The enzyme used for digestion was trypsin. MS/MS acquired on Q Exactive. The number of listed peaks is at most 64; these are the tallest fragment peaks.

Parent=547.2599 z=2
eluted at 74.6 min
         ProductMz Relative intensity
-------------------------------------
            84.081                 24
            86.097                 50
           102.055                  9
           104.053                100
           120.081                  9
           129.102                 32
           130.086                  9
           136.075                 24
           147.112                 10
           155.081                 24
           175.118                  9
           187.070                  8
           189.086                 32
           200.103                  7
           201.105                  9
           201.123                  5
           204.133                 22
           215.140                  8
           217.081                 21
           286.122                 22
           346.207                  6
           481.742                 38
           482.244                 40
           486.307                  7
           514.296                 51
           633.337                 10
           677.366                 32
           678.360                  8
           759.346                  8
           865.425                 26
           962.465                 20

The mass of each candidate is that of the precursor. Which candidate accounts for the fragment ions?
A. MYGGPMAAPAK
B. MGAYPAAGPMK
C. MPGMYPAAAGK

Candidate C, MPGMYPAAAGK.

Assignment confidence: 99%
Peak identities: 104.053 (imm. M); 514.296 (y6+); 482.244 (y10++ isotope); 481.742 (y10++); 129.102 (y1-H2O+); 677.366 (y7+); 865.425 (y9+); 136.075 (imm. Y); 84.081 (imm. K-NH3); 155.081 (int(PG)); 204.133 (y2+); 286.122 (b3+); 962.465 (y10+); 147.112 (y1+); 201.105 (a2+); 130.086 (y1-NH3+); 200.103 (int(AAG)); 346.207 (y4+)